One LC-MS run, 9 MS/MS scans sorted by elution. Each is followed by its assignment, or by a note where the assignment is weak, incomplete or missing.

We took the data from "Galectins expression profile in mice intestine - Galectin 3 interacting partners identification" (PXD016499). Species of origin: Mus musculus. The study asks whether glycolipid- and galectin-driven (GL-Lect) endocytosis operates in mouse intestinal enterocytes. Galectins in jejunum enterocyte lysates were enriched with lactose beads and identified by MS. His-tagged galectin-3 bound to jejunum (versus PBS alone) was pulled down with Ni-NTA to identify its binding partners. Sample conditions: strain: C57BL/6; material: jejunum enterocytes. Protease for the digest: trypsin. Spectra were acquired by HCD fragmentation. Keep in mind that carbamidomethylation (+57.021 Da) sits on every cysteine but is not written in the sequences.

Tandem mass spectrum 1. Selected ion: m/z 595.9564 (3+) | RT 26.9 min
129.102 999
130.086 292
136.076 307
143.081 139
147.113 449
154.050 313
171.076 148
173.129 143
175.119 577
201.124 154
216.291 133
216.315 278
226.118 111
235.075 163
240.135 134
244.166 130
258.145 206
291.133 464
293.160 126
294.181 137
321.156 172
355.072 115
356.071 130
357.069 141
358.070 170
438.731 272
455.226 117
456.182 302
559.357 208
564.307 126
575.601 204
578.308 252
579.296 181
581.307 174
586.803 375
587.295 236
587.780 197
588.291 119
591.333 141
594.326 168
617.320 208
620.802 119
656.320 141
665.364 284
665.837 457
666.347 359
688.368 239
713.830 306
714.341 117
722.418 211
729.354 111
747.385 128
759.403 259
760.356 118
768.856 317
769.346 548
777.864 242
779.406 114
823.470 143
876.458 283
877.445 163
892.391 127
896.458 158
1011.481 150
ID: [+26.0157]-EYHPDKNPNAGDKFK
Estimated confidence: likely, 70%
Neutral mass: 1784.847 Da
Peaks accounted for:
129.102  y1-H2O
291.133  a2
665.837  y12^2+
147.113  y1
136.076  immonium Y
456.182  b3
130.086  y1-NH3
665.364  y6
876.458  y8
438.731  y8^2+
617.320  y11^2+
594.326  y5
294.181  y2
892.391  b7-H2O
455.226  internal PDKN
779.406  y7

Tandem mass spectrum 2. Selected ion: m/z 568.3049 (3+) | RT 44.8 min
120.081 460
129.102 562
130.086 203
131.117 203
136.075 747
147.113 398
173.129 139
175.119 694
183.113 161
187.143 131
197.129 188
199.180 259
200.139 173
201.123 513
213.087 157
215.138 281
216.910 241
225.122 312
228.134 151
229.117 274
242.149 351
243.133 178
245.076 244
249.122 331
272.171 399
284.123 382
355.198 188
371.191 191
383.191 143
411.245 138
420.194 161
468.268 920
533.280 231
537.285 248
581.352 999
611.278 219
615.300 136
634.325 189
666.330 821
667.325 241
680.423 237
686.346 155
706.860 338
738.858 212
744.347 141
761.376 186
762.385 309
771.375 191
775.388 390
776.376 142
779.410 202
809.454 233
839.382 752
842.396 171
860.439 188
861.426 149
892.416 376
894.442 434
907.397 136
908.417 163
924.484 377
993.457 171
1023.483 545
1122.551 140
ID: RVH[+15.9949]QEIDEVIGHVR
Estimated confidence: likely, 65%
Neutral mass: 1701.893 Da
Peaks accounted for:
581.352  y5
468.268  y4
666.330  b5
175.119  y1
1023.483  b8
120.081  b2-NH3^2+
894.442  b7
924.484  y8
762.385  b6-NH3
537.285  b4
680.423  y6
809.454  y7
779.410  b6
371.191  internal QEI
1122.551  b9
411.245  y3

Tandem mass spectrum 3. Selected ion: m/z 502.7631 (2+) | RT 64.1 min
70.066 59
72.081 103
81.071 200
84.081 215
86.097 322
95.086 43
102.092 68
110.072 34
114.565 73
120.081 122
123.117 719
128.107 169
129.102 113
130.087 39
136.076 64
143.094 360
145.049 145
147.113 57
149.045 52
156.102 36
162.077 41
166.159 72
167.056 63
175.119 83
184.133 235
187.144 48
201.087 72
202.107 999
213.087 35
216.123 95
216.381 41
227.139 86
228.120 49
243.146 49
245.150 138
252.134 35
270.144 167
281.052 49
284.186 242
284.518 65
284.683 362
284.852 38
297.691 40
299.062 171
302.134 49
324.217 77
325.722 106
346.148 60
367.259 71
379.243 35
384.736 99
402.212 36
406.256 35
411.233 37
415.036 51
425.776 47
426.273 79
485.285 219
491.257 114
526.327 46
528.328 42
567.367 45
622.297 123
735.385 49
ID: [+42.0106]-LNIMTAGSR
Estimated confidence: possible, 40%
Neutral mass: 1003.512 Da
Peaks accounted for:
86.097  immonium L/I
128.107  a1
270.144  b2
622.297  y6
491.257  y5
175.119  y1
735.385  y7
156.102  b1
252.134  b2-H2O

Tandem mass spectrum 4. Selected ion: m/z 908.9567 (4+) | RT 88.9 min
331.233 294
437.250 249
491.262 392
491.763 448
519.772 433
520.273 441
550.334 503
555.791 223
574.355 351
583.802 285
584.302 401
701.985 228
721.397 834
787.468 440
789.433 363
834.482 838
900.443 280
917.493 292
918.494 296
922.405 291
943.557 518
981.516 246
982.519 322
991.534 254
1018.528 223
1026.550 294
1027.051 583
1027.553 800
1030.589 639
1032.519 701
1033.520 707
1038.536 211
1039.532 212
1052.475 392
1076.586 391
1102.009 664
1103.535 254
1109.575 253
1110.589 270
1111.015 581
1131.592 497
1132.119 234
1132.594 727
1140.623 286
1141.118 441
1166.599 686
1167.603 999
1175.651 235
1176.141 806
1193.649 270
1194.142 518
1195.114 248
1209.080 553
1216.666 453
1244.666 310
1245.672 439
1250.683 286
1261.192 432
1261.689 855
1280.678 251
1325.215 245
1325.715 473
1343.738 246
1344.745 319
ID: LGVHALSCHGWVLGEHGDSSVPVWSGVNVAGVSLK, carrying a sodium ion in place of a proton (+21.982 Da) at an undetermined site
Estimated confidence: possible, 40%
Neutral mass: 3631.798 Da
Peaks accounted for:
1102.009  b21-H2O^2+
1030.589  y11
1111.015  b21^2+
1209.080  b23^2+
943.557  y10
1216.666  y12
787.468  y8
1052.475  b20-H2O^2+
574.355  y6

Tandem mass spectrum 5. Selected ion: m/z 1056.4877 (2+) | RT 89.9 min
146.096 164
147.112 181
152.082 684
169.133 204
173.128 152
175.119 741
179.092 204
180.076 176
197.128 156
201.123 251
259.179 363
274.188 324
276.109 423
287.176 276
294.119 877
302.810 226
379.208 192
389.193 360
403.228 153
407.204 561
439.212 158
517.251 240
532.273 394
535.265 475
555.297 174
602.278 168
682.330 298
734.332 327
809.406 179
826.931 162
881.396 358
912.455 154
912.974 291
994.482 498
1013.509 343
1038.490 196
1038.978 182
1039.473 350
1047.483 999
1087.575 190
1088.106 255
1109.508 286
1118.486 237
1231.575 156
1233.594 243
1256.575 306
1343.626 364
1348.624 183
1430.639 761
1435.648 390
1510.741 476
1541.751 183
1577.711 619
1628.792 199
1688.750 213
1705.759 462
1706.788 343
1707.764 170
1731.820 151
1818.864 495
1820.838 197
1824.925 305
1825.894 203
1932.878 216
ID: [+42.0106]-HNIQFSSFDIFSDEEVR
Estimated confidence: probable, 90%
Mods: acetylation on the N-terminus | Neutral mass: 2110.961 Da
Peaks accounted for:
1047.483  parent-H2O^2+
294.119  b2
1430.639  y12
175.119  y1
152.082  a1
1577.711  y13
407.204  b3
994.482  y8
1818.864  y15
535.265  b4
1705.759  y14
276.109  b2-H2O
532.273  y4
1343.626  y11
389.193  b3-H2O
881.396  y7
734.332  y6
274.188  y2
1256.575  y10
682.330  b5
1109.508  y9
517.251  b4-H2O
1118.486  b9
1932.878  y16
1688.750  y14-NH3
379.208  a3
180.076  b1
1231.575  b10
403.228  y3

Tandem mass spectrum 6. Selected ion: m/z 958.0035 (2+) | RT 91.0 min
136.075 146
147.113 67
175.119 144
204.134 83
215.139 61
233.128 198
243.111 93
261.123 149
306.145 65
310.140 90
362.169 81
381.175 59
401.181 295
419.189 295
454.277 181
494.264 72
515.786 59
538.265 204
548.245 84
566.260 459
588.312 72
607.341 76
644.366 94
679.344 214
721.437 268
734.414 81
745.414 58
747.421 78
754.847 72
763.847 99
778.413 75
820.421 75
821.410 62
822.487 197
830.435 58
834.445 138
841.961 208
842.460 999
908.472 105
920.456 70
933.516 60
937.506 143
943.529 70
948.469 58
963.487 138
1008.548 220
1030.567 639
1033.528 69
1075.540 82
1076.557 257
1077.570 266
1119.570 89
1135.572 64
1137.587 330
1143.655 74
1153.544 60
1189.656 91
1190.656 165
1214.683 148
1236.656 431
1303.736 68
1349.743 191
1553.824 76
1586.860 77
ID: [+42.0106]-AFTGFIVEADTPGIHIGK
Estimated confidence: probable, 90%
Mods: acetylation on the N-terminus | Neutral mass: 1913.992 Da
Peaks accounted for:
566.260  b5
1236.656  y12
1137.587  y11
401.181  b4-H2O
419.189  b4
721.437  y7
1008.548  y10
679.344  b6
538.265  a5
233.128  a2
822.487  y8
1349.743  y13
454.277  y4
261.123  b2
937.506  y9
243.111  b2-H2O
1119.570  y11-H2O
548.245  b5-H2O
204.134  y2
362.169  b3
1553.824  y15
778.413  b7
147.113  y1
306.145  internal FTG

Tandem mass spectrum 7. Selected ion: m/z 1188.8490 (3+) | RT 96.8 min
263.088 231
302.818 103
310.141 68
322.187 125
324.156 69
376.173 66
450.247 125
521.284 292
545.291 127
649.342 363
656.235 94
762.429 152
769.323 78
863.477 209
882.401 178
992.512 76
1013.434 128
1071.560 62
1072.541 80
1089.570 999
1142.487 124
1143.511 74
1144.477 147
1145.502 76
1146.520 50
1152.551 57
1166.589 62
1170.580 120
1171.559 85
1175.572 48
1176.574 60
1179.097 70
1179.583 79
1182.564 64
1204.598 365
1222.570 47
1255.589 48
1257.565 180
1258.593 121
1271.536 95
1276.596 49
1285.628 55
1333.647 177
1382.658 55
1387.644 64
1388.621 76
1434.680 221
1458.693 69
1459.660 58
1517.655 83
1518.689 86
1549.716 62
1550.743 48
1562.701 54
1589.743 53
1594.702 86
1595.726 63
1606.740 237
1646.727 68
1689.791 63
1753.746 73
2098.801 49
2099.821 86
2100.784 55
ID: MMLPPECGDLLMEEYM[+15.9949]GDTEDPETLQAQFR isolated at M+2
Estimated confidence: probable, 95%
Mods: oxidation on M16 | Neutral mass: 3563.525 Da (M+2 peak)
Peaks accounted for:
1089.570  y9
1204.598  y10
649.342  y5
521.284  y4
1606.740  y14
263.088  b2
1434.680  y12
863.477  y7
1257.565  b11
1333.647  y11
762.429  y6
1144.477  b10
545.291  y9^2+
450.247  y3
322.187  y2
656.235  internal PPECGD
1517.655  b13
1072.541  y9-NH3
1388.621  b12
992.512  y8
324.156  internal PPE
376.173  b3
1071.560  y9-H2O
1549.716  y13

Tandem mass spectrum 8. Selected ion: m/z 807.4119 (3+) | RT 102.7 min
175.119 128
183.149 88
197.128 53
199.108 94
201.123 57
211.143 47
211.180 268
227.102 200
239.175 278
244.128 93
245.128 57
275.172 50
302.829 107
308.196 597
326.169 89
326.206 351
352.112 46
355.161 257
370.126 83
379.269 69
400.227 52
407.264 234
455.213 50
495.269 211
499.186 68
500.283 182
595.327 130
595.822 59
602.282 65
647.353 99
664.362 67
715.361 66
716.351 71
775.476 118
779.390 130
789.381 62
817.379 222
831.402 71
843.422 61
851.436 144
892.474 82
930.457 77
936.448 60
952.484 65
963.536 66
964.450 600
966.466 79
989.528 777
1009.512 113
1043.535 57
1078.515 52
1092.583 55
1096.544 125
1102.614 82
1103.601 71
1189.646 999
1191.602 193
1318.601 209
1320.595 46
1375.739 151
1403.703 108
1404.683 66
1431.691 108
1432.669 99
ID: [+42.0106]-INDRFEFPEQLPLDEFLQK
Estimated confidence: unlikely, 25%
Neutral mass: 2419.214 Da
Peaks accounted for:
989.528  y8
964.450  b7
355.161  internal PEQ
817.379  b6
495.269  y8^2+
1318.601  b10
779.390  y6
1009.512  y16-H2O^2+
1431.691  b11
326.169  internal PLD
892.474  y7
1102.614  y9
716.351  b11^2+
664.362  y5
715.361  internal PLDEFL
602.282  internal PLDEF
275.172  y2
455.213  internal PLDE

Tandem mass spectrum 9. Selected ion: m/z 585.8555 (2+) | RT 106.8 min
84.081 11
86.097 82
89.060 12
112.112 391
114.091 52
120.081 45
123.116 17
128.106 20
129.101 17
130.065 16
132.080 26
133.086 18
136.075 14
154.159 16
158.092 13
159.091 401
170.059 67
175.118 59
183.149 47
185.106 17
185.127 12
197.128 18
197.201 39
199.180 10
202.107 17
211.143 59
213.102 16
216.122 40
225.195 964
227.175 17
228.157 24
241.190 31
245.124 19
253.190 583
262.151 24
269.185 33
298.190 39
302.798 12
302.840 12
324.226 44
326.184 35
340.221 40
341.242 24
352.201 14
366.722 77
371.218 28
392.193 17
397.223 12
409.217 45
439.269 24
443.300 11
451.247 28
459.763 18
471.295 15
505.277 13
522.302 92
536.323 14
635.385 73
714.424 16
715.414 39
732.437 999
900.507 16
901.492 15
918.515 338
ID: [+26.0157]-LLWPLLFSR
Estimated confidence: probable, 85%
Mods: an acetaldehyde adduct on the N-terminus | Neutral mass: 1169.696 Da
Peaks accounted for:
732.437  y6
225.195  a2
253.190  b2
159.091  immonium W
112.112  a1
918.515  y7
522.302  y4
86.097  immonium L/I
366.722  y6^2+
635.385  y5
175.118  y1
211.143  internal PL
183.149  internal PL-CO
120.081  immonium F
409.217  y3
324.226  internal PLL
715.414  y6-NH3
451.247  y7-NH3^2+
262.151  y2
439.269  b3
245.124  y2-NH3
459.763  y7^2+
227.175  internal LL
392.193  y3-NH3
714.424  y6-H2O
900.507  y7-H2O
471.295  internal PLLF
901.492  y7-NH3
536.323  b4
505.277  y4-NH3
158.092  y1-NH3
397.223  internal LWP
199.180  internal LL-CO